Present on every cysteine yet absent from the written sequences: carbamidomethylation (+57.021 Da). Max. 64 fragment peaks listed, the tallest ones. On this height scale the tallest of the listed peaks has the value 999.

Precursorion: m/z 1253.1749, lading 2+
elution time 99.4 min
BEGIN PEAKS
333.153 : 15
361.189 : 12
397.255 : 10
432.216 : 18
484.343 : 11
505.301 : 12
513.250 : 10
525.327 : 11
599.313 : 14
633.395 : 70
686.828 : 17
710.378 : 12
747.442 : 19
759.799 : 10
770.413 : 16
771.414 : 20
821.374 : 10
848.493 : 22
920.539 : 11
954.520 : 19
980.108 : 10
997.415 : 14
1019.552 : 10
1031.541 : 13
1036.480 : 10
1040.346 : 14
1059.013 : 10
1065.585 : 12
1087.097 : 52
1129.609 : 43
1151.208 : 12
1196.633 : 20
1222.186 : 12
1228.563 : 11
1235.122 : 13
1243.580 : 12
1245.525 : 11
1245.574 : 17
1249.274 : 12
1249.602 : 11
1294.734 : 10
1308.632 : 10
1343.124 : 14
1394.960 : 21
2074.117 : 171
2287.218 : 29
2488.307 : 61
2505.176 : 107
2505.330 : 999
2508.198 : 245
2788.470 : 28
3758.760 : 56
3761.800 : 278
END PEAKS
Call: AFNVPQILM(+15.99)VITDGAATNPYILK (prob. 0.90)
Formula: C115H185N27O33S
Calculated mass: 2504.3349 Da
Explained intensity: 54%
Bonds covered: 8 of 22
Observed mass: 2504.335 Da
Order not shown by the fragments: A1-F2, P5-I7, L8-V10, I11-A16, P19-K23
Fragment annotation: 333.15 b3, 432.22 b4, 633.40 y5, 747.44 y6, 770.41 b7, 848.49 y7, 1087.10 y20²⁺, 1129.61 b10, 2074.12 y19, 2287.22 y21, 2505.33 parent

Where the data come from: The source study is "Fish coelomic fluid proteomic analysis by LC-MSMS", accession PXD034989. The digest was prepared with trypsin. The instrument was timsTOF Pro.